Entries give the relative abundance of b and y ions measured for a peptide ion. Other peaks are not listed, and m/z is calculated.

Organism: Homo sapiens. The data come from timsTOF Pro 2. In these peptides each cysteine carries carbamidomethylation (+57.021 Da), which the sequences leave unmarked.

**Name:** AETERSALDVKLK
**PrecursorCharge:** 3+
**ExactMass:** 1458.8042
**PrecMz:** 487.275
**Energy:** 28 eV
ProductMz int       Annotation
=============================
244.184   43        y4++
388.292   36        y3
429.719   29        b8++
487.233   33        b9++
487.360   17        y4
515.324   18        y9++
579.846   34        y10++
602.387   22        y5
630.370   100       y11++
674.310   12        b6
694.891   86        y12++
715.471   20        y6
745.348   20        b7
858.432   19        b8
973.458   11        b9
1072.527  37        b10

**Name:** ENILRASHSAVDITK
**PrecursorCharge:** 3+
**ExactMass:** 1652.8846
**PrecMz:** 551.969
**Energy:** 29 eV
ProductMz int       Annotation
=============================
361.245   32        y3
435.738   60        y8++
461.249   41        b8++
476.271   34        y4
504.765   50        b9++
540.283   51        b10++
589.817   65        b11++
592.823   40        y11++
646.377   53        y6
647.331   54        b12++
649.365   100       y12++
697.399   43        b6
703.873   44        b13++
705.907   51        y13++
733.409   39        y7
754.397   55        b14++
762.928   60        y14++
784.431   34        b7
870.468   25        y8
921.490   43        b8
1008.522  29        b9

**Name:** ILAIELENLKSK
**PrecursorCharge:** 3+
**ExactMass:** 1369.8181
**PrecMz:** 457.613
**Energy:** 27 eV
ProductMz int       Annotation
=============================
416.250   67        y7++
572.832   100       y10++
718.409   39        y6
831.493   31        y7
896.509   28        b8
960.536   51        y8
1144.657  39        y10

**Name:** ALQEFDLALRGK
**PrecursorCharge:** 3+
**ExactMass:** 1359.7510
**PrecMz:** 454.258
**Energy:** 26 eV
ProductMz int       Annotation
=============================
329.224   100       y6++
460.272   50        y8++
473.319   18        y4
524.793   48        y9++
544.357   36        y5
588.822   68        y10++
657.441   31        y6
704.325   29        b6
772.468   57        y7
919.536   22        y8
1048.579  28        y9

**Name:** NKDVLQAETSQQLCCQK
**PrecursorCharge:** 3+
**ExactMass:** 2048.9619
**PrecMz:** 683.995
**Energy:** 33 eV
ProductMz int       Annotation
=============================
358.172   49        b3
435.202   86        y3
449.735   55        b8++
457.241   60        b4
543.775   62        b10++
570.325   55        b5
595.233   46        y4
607.804   71        b11++
671.833   6         b12++
698.383   42        b6
708.317   100       y5
740.830   75        y12++
769.420   27        b7
836.375   49        y6
898.463   76        b8
904.419   77        y15++
964.434   42        y7
1051.466  54        y8
1152.514  43        y9
1214.601  23        b11
1342.660  29        b12
1352.593  35        y11

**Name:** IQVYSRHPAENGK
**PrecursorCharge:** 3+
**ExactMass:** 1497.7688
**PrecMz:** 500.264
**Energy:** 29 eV
ProductMz int       Annotation
=============================
318.177   30        y3
447.220   20        y4
498.254   34        y9++
518.257   17        y5
579.786   32        y10++
615.310   41        y6
629.320   100       y11++
676.839   31        b12++
693.350   28        y12++
752.369   11        y7
995.502   12        y9
1158.565  29        y10

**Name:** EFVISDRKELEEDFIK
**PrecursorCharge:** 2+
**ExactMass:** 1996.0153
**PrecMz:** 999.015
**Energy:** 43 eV
ProductMz int       Annotation
=============================
260.197   88        y2
376.187   39        b3
407.265   50        y3
522.292   50        y4
651.335   47        y5
691.330   34        b6
780.377   74        y6
847.431   55        b7
893.461   100       y7
975.526   8         b8
1022.504  37        y8
1104.568  43        b9
1217.652  58        b10
1306.700  55        y10
1475.738  50        b12
1590.765  39        b13

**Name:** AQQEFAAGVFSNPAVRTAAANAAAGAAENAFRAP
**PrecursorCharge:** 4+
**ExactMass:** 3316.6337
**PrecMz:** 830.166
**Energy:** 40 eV
ProductMz int       Annotation
=============================
328.162   8         b3
343.209   100       y3
457.204   32        b4
473.741   33        y9++
490.277   43        y4
561.314   41        y5
573.289   52        y12++
604.273   28        b5
665.829   35        y14++
675.310   22        b6
675.357   29        y6
701.347   53        y15++
746.347   21        b7
803.368   39        b8
804.400   33        y7
875.437   66        y8
902.437   44        b9
946.474   26        y9
958.984   40        b19++
994.503   39        b20++
1003.496  44        y10
1034.538  73        y22++
1051.524  47        b21++
1074.533  63        y11
1087.043  25        b22++
1122.561  35        b23++
1145.570  13        y12
1186.591  35        b25++
1208.609  31        y25++

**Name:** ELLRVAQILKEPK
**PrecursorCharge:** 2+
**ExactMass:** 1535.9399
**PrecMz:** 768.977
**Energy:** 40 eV
ProductMz int       Annotation
=============================
244.166   55        y2
810.483   100       b7
1036.651  84        b9
1164.746  28        b10
1293.789  83        b11
1294.821  82        y11

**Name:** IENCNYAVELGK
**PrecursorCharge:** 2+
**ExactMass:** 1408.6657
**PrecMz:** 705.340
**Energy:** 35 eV
ProductMz int       Annotation
=============================
204.134   43        y2
243.134   47        b2
317.218   45        y3
357.177   41        b3
446.261   70        y4
517.208   23        b4
545.329   49        y5
616.366   29        y6
631.250   21        b5
779.430   100       y7
794.314   19        b6
865.351   27        b7
893.473   59        y8
964.419   28        b8
1053.503  45        y9
1093.462  27        b9
1167.546  63        y10
1206.546  16        b10
1263.567  20        b11
1296.589  16        y11

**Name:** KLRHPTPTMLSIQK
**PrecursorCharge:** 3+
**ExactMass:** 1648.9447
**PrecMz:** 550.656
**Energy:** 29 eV
ProductMz int       Annotation
=============================
275.171   30        y2
316.703   38        b5++
367.227   100       b6++
388.255   29        y3
398.287   37        b3
459.260   78        y8++
466.277   48        b8++
475.287   34        y4
509.784   41        y9++
531.797   44        b9++
535.346   32        b4
558.310   24        y10++
588.340   43        b10++
588.372   30        y5
631.856   25        b11++
688.398   36        b12++
704.890   37        y12++
719.412   32        y6
733.447   22        b6
752.427   30        b13++
761.432   24        y13++
820.460   19        y7
917.512   67        y8
931.547   19        b8
1018.560  21        y9
1062.588  22        b9
1115.613  12        y10
1262.704  19        b11

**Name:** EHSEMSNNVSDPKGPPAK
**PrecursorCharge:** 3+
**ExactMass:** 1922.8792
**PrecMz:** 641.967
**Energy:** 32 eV
ProductMz int       Annotation
=============================
267.109   82        b2
347.716   79        y7++
354.141   100       b3
412.255   77        y4
448.745   91        y9++
465.175   42        b8++
469.277   58        y5
514.709   82        b9++
555.301   86        y11++
597.372   84        y6
612.323   52        y12++
655.839   99        y13++
694.425   41        y7
721.359   72        y14++
756.823   72        b14++
809.452   74        y8
815.299   69        b7
829.396   73        y16++
889.394   81        b17++
896.484   28        y9
929.342   79        b8
995.552   51        y10
1109.595  70        y11
1230.469  40        b11

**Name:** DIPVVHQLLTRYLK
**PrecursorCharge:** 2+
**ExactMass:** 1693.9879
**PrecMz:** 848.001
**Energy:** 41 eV
ProductMz int       Annotation
=============================
326.171   99        b3
423.260   50        y3
425.239   45        b4
524.308   62        b5
579.361   55        y4
661.367   79        b6
680.409   100       y5
789.425   44        b7
793.493   85        y6
902.509   52        b8
906.577   23        y7
1034.636  53        y8
1171.695  67        y9
1270.763  32        y10
1272.742  40        b11
1369.831  32        y11
1466.884  71        y12

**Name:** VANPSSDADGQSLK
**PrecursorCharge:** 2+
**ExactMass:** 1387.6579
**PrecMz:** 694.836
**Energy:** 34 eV
ProductMz int       Annotation
=============================
469.241   56        b5
532.309   100       y5
718.373   56        y7
833.400   69        y8
920.432   69        y9
1007.464  57        y10
1104.517  89        y11
1218.560  65        y12
1289.597  34        y13